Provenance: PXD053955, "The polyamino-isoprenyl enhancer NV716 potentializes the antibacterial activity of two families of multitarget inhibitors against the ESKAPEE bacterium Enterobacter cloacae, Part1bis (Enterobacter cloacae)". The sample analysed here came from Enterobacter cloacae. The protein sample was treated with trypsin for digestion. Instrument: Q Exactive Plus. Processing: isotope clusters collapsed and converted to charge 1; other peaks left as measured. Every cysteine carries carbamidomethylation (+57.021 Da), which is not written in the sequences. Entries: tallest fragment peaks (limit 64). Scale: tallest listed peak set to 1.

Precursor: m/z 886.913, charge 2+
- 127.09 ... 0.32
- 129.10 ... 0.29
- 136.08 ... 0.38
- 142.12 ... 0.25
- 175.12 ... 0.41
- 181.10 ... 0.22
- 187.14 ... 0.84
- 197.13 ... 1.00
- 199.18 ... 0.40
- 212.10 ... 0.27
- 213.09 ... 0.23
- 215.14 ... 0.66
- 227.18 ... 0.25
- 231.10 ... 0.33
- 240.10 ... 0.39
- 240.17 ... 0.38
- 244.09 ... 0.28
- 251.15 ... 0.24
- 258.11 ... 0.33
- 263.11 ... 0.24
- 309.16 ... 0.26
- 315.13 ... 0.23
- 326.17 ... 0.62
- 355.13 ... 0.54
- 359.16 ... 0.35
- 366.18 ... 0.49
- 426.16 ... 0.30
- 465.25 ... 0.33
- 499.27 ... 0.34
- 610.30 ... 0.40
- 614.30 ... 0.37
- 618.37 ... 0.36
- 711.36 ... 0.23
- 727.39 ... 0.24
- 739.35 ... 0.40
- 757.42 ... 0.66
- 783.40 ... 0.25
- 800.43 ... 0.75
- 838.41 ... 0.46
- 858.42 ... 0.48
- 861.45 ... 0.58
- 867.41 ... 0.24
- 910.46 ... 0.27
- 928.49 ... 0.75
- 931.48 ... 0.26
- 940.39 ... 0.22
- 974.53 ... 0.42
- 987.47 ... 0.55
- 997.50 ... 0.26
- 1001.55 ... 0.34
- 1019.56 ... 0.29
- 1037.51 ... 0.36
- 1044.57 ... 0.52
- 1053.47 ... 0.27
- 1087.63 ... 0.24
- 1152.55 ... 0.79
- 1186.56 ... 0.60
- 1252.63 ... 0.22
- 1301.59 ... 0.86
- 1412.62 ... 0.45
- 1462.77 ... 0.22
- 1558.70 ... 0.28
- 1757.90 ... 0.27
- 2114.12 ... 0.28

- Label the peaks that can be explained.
  b2-H2O (197.13), y11 (1301.59), a2 (187.14), b2 (215.14), b3-H2O (326.17), y10 (1186.56), y8 (987.47), int. IDH (366.18), y7 (858.42), y12-NH3 (1412.62), y5 (614.30), int. TEQ (359.16), y4 (499.27), int. DHLV (465.25), y13 (1558.70), y6 (727.39), int. QDA (315.13)

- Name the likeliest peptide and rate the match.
  ITEQDAQEMIDHLVM, probability 99%

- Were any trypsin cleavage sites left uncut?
  No missed sites.